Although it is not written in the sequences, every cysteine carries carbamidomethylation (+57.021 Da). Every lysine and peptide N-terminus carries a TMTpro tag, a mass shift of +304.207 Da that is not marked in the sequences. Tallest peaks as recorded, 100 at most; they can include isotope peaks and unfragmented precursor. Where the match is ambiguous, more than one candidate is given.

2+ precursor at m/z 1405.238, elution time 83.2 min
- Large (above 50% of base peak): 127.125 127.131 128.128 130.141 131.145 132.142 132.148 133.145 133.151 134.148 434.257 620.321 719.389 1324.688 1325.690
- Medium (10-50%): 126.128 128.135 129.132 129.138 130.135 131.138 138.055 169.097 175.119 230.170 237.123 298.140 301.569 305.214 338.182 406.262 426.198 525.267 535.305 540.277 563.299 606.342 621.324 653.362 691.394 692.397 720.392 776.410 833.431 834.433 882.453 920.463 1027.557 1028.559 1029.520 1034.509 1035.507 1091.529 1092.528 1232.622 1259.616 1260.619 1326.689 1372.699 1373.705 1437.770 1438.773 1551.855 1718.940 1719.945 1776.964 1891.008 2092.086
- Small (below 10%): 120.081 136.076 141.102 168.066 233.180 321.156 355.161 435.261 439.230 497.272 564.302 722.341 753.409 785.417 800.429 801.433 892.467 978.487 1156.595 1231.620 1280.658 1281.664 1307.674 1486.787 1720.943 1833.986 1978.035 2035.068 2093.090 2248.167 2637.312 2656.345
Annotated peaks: imm. F (120.08), tag reporter (126.13), tag reporter (127.13), tag reporter (127.13), tag reporter (128.13), tag reporter (128.14), tag reporter (129.13), tag reporter (129.14), tag reporter (130.14), tag reporter (130.14), tag reporter (131.14), tag reporter (131.15), tag reporter (132.14), tag reporter (132.15), tag reporter (133.15), tag reporter (133.15), tag reporter (134.15), imm. Y (136.08), int(PA-CO) (141.10), int(PA) (169.10), y1 (175.12), int(PAE) (298.14), tag ion (305.21), y2-NH3 (321.16), y2 (338.18), int(PAEG) (355.16), a1 (406.26), int(PAEGA) (426.20), b1 (434.26), b1 M+1 (435.26), y3 (439.23), int(PAEGAV) (525.27), a2 (535.31), y4 (540.28), b2 (563.30), b2 M+1 (564.30), b3 (620.32), b3 M+1 (621.32), y5 (653.36), a4 (691.39), a4 M+1 (692.40), b4 (719.39), b4 M+1 (720.39), b5 (776.41), y6 (800.43), y6 M+1 (801.43), b6 (833.43), b6 M+1 (834.43), a7 (892.47), b7 (920.46), y9 (1027.56), y9 M+1 (1028.56), b9 (1034.51), b9 M+1 (1035.51), b10 (1091.53), b10 M+1 (1092.53), y10 (1156.60), a12 (1231.62), a12 M+1 (1232.62), b12 (1259.62), b12 M+1 (1260.62), y12 (1324.69), y12 M+1 (1325.69), y12 M+2 (1326.69), b13 (1372.70), b13 M+1 (1373.71), y13 (1437.77), y16 (1718.94), y16 M+1 (1719.95), y16 M+2 (1720.94)
Proposed sequence: EEGVGGSGGGPALLPAEGAVFLTTYR, probability 0.99
Chemical formula: C119[13C]7H198N30[15N]2O40 | Calculated monoisotopic mass: 2808.4619 Da | Precursor neutral mass: 2808.461 Da

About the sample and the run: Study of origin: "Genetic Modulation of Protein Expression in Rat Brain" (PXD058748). The material is from Rattus norvegicus. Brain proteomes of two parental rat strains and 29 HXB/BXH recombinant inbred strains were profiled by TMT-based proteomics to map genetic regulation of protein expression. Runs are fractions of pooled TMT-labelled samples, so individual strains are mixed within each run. Recorded for this sample: material: whole brain. Proteins were proteolysed with trypsin. Measured on Orbitrap Fusion (HCD).